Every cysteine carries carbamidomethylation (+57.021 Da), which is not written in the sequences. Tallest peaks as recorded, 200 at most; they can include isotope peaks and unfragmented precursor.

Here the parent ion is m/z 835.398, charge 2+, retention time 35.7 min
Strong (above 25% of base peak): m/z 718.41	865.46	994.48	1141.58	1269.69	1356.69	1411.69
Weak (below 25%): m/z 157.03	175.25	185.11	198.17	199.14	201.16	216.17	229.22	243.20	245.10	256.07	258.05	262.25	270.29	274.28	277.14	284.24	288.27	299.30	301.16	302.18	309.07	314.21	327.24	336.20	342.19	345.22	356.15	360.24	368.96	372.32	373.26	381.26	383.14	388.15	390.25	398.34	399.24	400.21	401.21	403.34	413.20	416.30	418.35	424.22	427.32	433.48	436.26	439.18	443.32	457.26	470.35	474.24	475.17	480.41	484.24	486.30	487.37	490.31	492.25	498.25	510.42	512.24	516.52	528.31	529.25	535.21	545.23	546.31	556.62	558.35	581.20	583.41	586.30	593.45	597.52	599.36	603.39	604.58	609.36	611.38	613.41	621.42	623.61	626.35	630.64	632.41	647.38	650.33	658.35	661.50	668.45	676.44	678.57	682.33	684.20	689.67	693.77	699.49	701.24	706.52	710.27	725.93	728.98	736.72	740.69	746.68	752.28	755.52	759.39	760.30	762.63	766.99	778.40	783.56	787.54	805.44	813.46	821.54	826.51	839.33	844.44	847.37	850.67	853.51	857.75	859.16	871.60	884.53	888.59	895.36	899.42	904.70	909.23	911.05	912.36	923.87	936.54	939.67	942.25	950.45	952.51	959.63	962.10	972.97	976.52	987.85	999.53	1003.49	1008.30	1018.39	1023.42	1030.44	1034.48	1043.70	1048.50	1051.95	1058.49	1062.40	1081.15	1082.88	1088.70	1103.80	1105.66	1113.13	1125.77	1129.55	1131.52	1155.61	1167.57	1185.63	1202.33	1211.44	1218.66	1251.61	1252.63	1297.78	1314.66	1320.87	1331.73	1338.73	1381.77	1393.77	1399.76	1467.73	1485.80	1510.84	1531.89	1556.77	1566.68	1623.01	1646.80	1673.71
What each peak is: y1 175.25; b2 185.11; y2 274.28; b3 314.21; a4 373.26; b4 401.21; y3 403.34; y4 490.31; b5-NH3 512.24; b5 529.25; y5-H2O 603.39; y5 621.42; b6-H2O 658.35; b6 676.44; y6 718.41; b7 805.44; y7 865.46; b8 952.51; y8-H2O 976.52; y8 994.48; y9 1141.58; y10-H2O 1251.61; y10 1269.69; y11-H2O 1338.73; y11 1356.69; y12 1485.80; y13 1556.77
Proposed sequence: LAESQFEFPMSEVR
Probability correct: 99%
Mods: none | Chemical formula: C74H112N18O24S | Monoisotopic mass: 1668.7818 Da | Matched intensity: 46%

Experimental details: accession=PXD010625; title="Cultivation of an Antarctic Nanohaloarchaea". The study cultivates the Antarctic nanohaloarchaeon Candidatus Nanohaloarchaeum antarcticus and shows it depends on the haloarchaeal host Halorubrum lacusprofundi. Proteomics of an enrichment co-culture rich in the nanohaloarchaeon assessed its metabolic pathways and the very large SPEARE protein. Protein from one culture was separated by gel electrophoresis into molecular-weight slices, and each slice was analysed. Recorded for this sample: run type: fraction series; organism: Candidatus Nanohaloarchaeum antarcticus with Halorubrum lacusprofundi (enrichment co-culture); material: cells (whole cell protein extract); extract: SDS-PAGE gel slice, in-gel trypsin digest; fraction: gel slice below 52 kDa. Peptides were produced with trypsin as the protease. Spectra were acquired on Orbitrap Fusion Lumos. MS2 resolution: low (0.5 m/z tolerance).